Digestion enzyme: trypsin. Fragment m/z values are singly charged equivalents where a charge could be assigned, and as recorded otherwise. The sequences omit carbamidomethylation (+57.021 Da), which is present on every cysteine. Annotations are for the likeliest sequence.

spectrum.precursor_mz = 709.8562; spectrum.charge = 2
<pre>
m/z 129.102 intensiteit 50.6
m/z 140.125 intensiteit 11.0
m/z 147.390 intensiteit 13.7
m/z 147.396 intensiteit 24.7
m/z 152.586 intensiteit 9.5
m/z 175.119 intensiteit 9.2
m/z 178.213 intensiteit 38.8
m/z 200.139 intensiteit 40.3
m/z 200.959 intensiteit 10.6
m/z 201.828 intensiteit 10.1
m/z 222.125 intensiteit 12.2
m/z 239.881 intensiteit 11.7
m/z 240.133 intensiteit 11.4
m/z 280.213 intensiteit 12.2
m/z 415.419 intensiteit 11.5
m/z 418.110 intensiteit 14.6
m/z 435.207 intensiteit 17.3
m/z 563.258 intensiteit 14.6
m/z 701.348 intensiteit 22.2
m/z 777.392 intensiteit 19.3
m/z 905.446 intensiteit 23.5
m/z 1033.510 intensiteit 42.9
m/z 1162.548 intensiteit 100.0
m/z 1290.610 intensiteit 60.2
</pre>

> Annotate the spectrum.
175.12	y1
240.13	b2-17
435.21	y3
563.26	y4
701.35	precursor-17^2
777.39	y6
905.45	y7
1033.51	y8
1162.55	y9
1290.61	y10

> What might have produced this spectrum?
KQEQQTIQMER
Match probability: 99%
Also possible: nothing close

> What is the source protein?
Syntaxin-7 (LOC113505867, A0A7E5WVJ2, Trichoplusia ni), residues 156 to 166.

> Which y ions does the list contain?
y1, y3, y4, y6, y7, y8, y9 and y10.